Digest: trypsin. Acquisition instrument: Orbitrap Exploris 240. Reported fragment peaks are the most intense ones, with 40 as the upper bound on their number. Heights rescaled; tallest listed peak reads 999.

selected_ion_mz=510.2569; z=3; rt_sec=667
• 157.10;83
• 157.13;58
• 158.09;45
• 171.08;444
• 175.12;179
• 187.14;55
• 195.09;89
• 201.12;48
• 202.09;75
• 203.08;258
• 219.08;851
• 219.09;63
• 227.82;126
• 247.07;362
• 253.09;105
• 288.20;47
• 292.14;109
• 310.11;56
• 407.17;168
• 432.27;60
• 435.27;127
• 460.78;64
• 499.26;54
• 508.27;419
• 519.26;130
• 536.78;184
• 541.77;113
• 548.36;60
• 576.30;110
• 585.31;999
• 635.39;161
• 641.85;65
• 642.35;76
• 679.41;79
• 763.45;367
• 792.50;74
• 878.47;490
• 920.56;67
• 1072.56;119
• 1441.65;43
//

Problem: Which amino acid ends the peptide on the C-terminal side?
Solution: R (arginine).

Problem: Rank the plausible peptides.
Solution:
- DMIPGHDQSLFLR [near certain]

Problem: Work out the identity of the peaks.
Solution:
* 585.31 = y10²⁺
* 219.08 = a2
* 878.47 = y7
* 508.27 = y8²⁺
* 763.45 = y6
* 247.07 = b2
* 536.78 = y9²⁺
* 175.12 = y1
* 407.17 = int. PGHD
* 635.39 = y5
* 435.27 = y3
* 1072.56 = y9
* 576.30 = y10-H2O²⁺
* 292.14 = int. PGH
* 253.09 = int. HD
* 195.09 = int. GH
* 642.35 = y11²⁺ isotope
* 641.85 = y11²⁺
* 548.36 = y4
* 310.11 = int. GHD
* 499.26 = y8-H2O²⁺
* 201.12 = int. SL
* 288.20 = y2
* 158.09 = y1-NH3